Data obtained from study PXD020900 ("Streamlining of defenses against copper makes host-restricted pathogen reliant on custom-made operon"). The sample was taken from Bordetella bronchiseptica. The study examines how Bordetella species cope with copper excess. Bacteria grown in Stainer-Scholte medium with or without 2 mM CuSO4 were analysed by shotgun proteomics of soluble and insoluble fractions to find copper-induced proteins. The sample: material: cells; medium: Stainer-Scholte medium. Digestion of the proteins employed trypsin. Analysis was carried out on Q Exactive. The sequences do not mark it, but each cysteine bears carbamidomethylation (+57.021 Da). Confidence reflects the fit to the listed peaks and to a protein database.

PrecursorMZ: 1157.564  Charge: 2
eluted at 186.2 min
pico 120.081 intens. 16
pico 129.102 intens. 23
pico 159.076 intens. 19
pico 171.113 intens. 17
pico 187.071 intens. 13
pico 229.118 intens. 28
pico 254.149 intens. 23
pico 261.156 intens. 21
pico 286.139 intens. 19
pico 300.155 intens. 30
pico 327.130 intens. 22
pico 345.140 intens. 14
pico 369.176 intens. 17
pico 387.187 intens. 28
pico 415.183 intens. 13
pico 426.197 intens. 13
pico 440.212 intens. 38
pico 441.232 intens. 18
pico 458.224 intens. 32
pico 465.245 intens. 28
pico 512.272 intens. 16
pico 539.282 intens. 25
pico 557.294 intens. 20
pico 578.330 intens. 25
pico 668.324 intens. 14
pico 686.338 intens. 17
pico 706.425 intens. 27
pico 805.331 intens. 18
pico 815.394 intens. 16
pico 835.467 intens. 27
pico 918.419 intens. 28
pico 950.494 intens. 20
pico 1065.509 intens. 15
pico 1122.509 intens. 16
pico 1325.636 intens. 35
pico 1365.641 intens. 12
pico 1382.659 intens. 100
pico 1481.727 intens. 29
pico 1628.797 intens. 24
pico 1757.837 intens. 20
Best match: GTLDAVEFVGPYDDEKLGFNK
Confidence: almost certain, 99%
Mods: none
Monoisotopic mass: 2313.1165 Da
Bonds covered: 14 of 20
From protein: ABC transporter, substrate-binding protein, family 7 (L490_4178, A0ABR4RIB3)
Protein positions: 209-229
Order not fixed by the main ion series: G1-T2, L3-D4, P11-D13, G18-F19, N20-K21
Matched peaks: immonium F at 120.08 | y1-H2O at 129.10 | b2 at 159.08 | internal-AV at 171.11 | internal-DA at 187.07 | internal-LD at 229.12 | b3-H2O at 254.15 | y2 at 261.16 | internal-DAV at 286.14 | internal-LDA at 300.16 | b4-H2O at 369.18 | b4 at 387.19 | internal-DAVE at 415.18 | b5-H2O at 440.21 | b5 at 458.22 | y4 at 465.25 | b6-H2O at 539.28 | b6 at 557.29 | y5 at 578.33 | b7-H2O at 668.32 | b7 at 686.34 | y6 at 706.43 | b8-H2O at 815.39 | y7 at 835.47 | y8 at 950.49 | y11 at 1325.64 | y12-NH3 at 1365.64 | y12 at 1382.66 | y13 at 1481.73 | y14 at 1628.80 | y15 at 1757.84